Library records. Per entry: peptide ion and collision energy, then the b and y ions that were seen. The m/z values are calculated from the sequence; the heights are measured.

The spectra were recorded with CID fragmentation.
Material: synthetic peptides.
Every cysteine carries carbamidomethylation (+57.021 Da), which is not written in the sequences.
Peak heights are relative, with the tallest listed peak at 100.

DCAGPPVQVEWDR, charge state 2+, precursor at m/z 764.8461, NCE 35
276.065; 9 "b2"
347.102; 7 "b3"
404.123; 14 "b4"
466.235; 2 "y7++"
476.225; 11 "y3"
501.176; 2 "b5"
563.288; 100 "y9++"
591.799; 18 "y10++"
598.229; 5 "b6"
605.268; 25 "y4"
627.317; 27 "y11++"
697.297; 18 "b7"
704.336; 18 "y5"
707.333; 82 "y12++"
825.356; 11 "b8"
832.395; 18 "y6"
924.424; 14 "b9"
931.463; 5 "y7"
1028.516; 7 "y8"
1053.467; 11 "b10"
1125.569; 61 "y9"
1182.590; 43 "y10"
1239.546; 7 "b11"
1253.627; 16 "y11"
1354.573; 7 "b12"

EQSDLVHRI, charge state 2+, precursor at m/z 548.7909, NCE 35
258.108; 11 "b2"
288.203; 26 "y2"
405.193; 5 "b7++"
420.240; 21 "y7++"
425.262; 58 "y3"
460.167; 11 "b4"
483.244; 100 "b8++"
484.270; 47 "y8++"
524.330; 42 "y4"
637.414; 21 "y5"
672.320; 5 "b6"
752.441; 5 "y6"
809.379; 11 "b7"
839.473; 26 "y7"

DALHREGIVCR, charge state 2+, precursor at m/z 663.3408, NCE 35
434.218; 1 "y3"
437.214; 1 "b4"
496.270; 2 "b9++"
513.767; 4 "y8++"
570.309; 2 "y9++"
576.285; 3 "b10++"
593.315; 2 "b5"
604.324; 8 "y5"
605.827; 100 "y10++"
722.358; 4 "b6"
733.366; 7 "y6"
892.464; 2 "b8"
991.532; 3 "b9"
1151.563; 1 "b10"

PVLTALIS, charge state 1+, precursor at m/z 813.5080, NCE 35
310.213; 3 "b3"
411.260; 5 "b4"
482.297; 18 "b5"
504.303; 2 "y5"
595.381; 100 "b6"
617.387; 2 "y6"
708.465; 95 "b7"

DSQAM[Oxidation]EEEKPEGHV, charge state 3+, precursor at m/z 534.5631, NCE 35
156.587; 1 "y3++"
203.066; 6 "b2"
269.635; 3 "y5++"
312.167; 4 "y3"
331.125; 5 "b3"
333.682; 6 "y6++"
398.203; 6 "y7++"
402.162; 7 "b4"
441.209; 3 "y4"
462.725; 10 "y8++"
527.246; 57 "y9++"
538.262; 5 "y5"
549.197; 2 "b5"
581.240; 3 "b10++"
600.764; 28 "y10++"
636.282; 100 "y11++"
645.761; 2 "b11++"
666.357; 3 "y6"
674.272; 2 "b12++"
678.240; 3 "b6"
700.312; 60 "y12++"
742.802; 2 "b13++"
743.828; 3 "y13++"
795.400; 1 "y7"
807.283; 1 "b7"
936.325; 1 "b8"

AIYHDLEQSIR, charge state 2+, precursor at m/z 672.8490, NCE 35
288.203; 2 "y2"
348.192; 3 "b3"
357.184; 1 "b6++"
373.214; 1 "y6++"
375.235; 7 "y3"
485.251; 12 "b4"
499.257; 69 "y8++"
503.294; 18 "y4"
529.251; 3 "b9++"
580.788; 100 "y9++"
585.793; 2 "b10++"
600.278; 20 "b5"
632.336; 17 "y5"
637.330; 11 "y10++"
713.362; 8 "b6"
745.420; 33 "y6"
842.404; 13 "b7"
860.447; 74 "y7"
970.463; 6 "b8"
997.506; 27 "y8"
1057.495; 3 "b9"
1160.569; 12 "y9"
1170.579; 2 "b10"

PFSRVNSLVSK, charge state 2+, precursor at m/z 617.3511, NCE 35
234.145; 30 "y2"
245.128; 2 "b2"
333.213; 11 "y3"
351.190; 4 "b6++"
394.706; 4 "b7++"
446.297; 4 "y4"
451.248; 6 "b8++"
451.775; 4 "y8++"
488.262; 5 "b4"
495.291; 3 "y9++"
500.782; 9 "b9++"
533.329; 7 "y5"
544.298; 8 "b10++"
568.825; 5 "y10++"
587.330; 6 "b5"
647.372; 3 "y6"
701.373; 9 "b6"
746.441; 4 "y7"
788.405; 8 "b7"
901.489; 39 "b8"
902.542; 16 "y8"
989.574; 6 "y9"
1000.557; 100 "b9"
1087.589; 20 "b10"
1136.642; 1 "y10"

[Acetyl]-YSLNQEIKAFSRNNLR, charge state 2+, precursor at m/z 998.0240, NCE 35
288.203; 3 "y2"
293.113; 8 "b2"
402.246; 8 "y3"
406.197; 14 "b3"
489.267; 3 "y8++"
509.764; 4 "b8++"
516.289; 30 "y4"
520.240; 12 "b4"
545.282; 4 "b9++"
553.315; 12 "y9++"
609.857; 100 "y10++"
648.299; 31 "b5"
662.333; 2 "b11++"
672.390; 4 "y5"
674.378; 12 "y11++"
738.408; 21 "y12++"
740.383; 3 "b12++"
759.422; 20 "y6"
777.341; 50 "b6"
795.429; 16 "y13++"
797.405; 6 "b13++"
851.971; 25 "y14++"
854.426; 7 "b14++"
890.425; 35 "b7"
895.487; 24 "y15++"
906.490; 15 "y7"
910.968; 7 "b15++"
977.528; 31 "y8"
1018.520; 2 "b8"
1089.557; 72 "b9"
1105.623; 10 "y9"
1218.707; 8 "y10"
1236.626; 6 "b10"
1323.658; 1 "b11"
1347.749; 3 "y11"
1475.808; 2 "y12"
1479.759; 13 "b12"
1589.851; 3 "y13"
1593.802; 9 "b13"
1707.845; 7 "b14"
1820.929; 23 "b15"

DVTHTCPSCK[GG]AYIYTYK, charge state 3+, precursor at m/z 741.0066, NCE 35
310.176; 8 "y2"
316.150; 3 "b3"
344.189; 1 "y5++"
406.174; 3 "b7++"
411.224; 17 "y3"
425.721; 2 "y6++"
449.690; 5 "b8++"
453.209; 7 "b4"
461.239; 1 "y7++"
529.705; 3 "b9++"
554.257; 23 "b5"
574.287; 49 "y4"
582.308; 30 "y8++"
650.774; 27 "b10++"
662.324; 25 "y9++"
686.293; 24 "b11++"
687.371; 51 "y5"
705.840; 11 "y10++"
714.288; 67 "b6"
754.366; 54 "y11++"
767.824; 11 "b12++"
811.340; 6 "b7"
824.366; 18 "b13++"
834.381; 16 "y12++"
850.435; 100 "y6"
884.905; 16 "y13++"
898.372; 24 "b8"
905.898; 10 "b14++"
921.472; 85 "y7"
953.435; 30 "y14++"
956.422; 6 "b15++"
1003.959; 42 "y15++"
1037.953; 5 "b16++"
1053.493; 3 "y16++"
1058.403; 24 "b9"
1163.609; 14 "y8"
1323.640; 4 "y9"
1507.725; 2 "y11"